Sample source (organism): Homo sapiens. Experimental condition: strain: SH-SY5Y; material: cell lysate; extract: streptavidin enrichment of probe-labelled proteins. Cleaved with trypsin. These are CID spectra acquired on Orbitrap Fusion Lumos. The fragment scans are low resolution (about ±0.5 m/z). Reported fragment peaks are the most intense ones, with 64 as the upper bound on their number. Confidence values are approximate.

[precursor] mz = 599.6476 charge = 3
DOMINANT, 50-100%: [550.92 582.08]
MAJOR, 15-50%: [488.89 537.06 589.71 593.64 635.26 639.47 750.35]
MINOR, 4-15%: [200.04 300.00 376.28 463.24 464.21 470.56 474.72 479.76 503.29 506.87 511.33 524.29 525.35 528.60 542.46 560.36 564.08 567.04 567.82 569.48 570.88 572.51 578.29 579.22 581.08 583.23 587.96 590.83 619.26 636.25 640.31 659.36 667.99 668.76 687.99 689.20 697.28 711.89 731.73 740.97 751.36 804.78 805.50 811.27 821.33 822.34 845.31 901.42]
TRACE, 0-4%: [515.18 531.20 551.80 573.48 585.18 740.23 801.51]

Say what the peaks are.
376.28 [y1], 463.24 [y2], 464.21 [y2 isotope], 488.89 [b7^2], 524.29 [b8^2], 537.06 [y11^3], 560.36 [y3-H2O], 578.29 [y3], 582.08 [b9^2], 589.71 [y7^2], 593.64 [p-H2O^3], 619.26 [b6], 635.26 [y4], 639.47 [y8^2], 667.99 [b11^2], 697.28 [y9^2], 750.35 [y5], 751.36 [y5 isotope], 821.33 [y6]

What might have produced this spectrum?
#1 STESDVK[TMT6plex]ADGDSK[TMT6plex] 0.99

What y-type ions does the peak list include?
y1, y2, y3, y4, y5, y6, y7, y8, y9 and y11.

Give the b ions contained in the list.
b6, b7, b8, b9 and b11.

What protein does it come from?
Ribosomal biogenesis protein LAS1L (LAS1L, Q9Y4W2), residues 235 to 247.

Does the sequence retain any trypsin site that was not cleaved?
Uncut after K7; total 1.